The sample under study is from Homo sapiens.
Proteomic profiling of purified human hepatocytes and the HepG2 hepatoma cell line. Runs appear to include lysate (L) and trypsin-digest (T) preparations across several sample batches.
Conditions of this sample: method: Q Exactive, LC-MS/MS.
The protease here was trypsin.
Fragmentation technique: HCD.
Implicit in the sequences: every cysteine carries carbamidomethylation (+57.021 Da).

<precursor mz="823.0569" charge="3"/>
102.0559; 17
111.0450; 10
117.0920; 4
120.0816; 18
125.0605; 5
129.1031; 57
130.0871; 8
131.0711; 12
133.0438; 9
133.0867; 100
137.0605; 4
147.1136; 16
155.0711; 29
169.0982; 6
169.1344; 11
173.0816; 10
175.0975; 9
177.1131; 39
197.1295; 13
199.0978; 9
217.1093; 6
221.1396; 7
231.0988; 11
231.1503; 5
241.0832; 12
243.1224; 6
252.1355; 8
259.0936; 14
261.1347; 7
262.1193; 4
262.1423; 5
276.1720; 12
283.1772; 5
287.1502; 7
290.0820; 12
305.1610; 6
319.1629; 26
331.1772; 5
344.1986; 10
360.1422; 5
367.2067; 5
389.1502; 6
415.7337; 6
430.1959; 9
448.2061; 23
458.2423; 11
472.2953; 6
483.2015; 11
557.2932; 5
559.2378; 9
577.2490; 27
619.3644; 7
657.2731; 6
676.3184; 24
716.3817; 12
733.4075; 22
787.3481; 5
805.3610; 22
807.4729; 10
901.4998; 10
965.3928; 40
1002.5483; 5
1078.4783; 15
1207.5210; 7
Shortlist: {"KFPVFNPATEEELCQ[Deamidated]VEEGDK": "99%"}
PTMs: deamidation on Q15
Calculated monoisotopic mass: 2466.1261 Da
Precursor mass error: +9.2 ppm
Matched intensity: 65%
Taxon: Homo sapiens
Peak assignments: y1-H2O = 129.1031, y8 = 965.3928, y5 = 577.2490, y3 = 319.1629, y6 = 676.3184, y4 = 448.2061, y7 = 805.3610, b6 = 733.4075, imm(F) = 120.0816, imm(E) = 102.0559, y1 = 147.1136, y9 = 1078.4783, int EE = 259.0936, int PV = 197.1295, b6-NH3 = 716.3817, int EE-H2O = 241.0832, int CQ[Deamidated] = 290.0820, b2 = 276.1720, int PVFN = 458.2423, int TE = 231.0988, int PV-CO = 169.1344, y8++ = 483.2015, b8 = 901.4998, int FPV = 344.1986, imm(C(cam)) = 133.0438, y4-H2O = 430.1959, y5-H2O = 559.2378, y1-NH3 = 130.0871, b5 = 619.3644, y10 = 1207.5210, b4 = 472.2953, b7++ = 415.7337, int CQ[Deamidated]V = 389.1502, int PA = 169.0982, int PATEEE = 657.2731, int TEE = 360.1422, y2 = 262.1423, b6++ = 367.2067, b10-H2O++ = 557.2932, y7-H2O = 787.3481, b9 = 1002.5483, int FN = 262.1193